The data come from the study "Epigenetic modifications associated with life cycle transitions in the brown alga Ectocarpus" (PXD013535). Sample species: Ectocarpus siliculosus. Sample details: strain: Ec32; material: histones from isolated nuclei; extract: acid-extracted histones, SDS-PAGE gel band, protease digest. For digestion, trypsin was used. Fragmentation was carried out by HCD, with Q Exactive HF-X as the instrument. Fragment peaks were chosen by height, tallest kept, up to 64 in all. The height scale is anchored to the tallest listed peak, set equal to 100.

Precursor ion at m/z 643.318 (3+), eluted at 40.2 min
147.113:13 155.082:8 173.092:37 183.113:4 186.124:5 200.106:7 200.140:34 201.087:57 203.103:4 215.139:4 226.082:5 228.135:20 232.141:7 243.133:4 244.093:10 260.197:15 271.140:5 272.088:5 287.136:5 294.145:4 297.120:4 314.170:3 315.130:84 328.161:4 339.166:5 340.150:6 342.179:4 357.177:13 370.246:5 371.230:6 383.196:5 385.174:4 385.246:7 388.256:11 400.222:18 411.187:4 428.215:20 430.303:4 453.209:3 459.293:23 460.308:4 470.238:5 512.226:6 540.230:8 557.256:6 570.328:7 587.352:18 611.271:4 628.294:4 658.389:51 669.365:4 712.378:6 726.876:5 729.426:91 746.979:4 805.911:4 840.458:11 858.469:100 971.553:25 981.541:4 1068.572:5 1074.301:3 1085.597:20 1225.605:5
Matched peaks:
232.141,y2 +GR
669.365,y12^2
726.876,y13^2 +D
805.911,y15^2 +SA
Leading candidate: ESTSADAALKEEHVIDGR, 40%